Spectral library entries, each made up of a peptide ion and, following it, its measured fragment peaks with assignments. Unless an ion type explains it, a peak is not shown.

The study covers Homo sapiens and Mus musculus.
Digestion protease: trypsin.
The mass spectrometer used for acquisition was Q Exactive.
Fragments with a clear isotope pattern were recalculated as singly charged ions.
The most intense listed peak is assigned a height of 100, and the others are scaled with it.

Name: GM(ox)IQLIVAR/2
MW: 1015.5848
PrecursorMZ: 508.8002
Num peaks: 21
72.081 30 imm V
84.045 15 imm Q-NH3
86.097 100 imm L/I
101.071 7 imm Q
141.066 15 b2-CH4SO
158.092 4 y1-NH3
175.119 26 y1
185.165 9 int IV-CO
205.064 60 b2
213.160 5 int IV
229.129 4 y2-NH3
242.150 14 int IQ
246.156 12 y2
318.149 8 b3
345.224 21 y3
355.235 5 int IQL
458.309 25 y4
571.393 46 y5
682.425 11 y6-NH3
699.451 54 y6
812.535 45 y7
Est. probability: 99%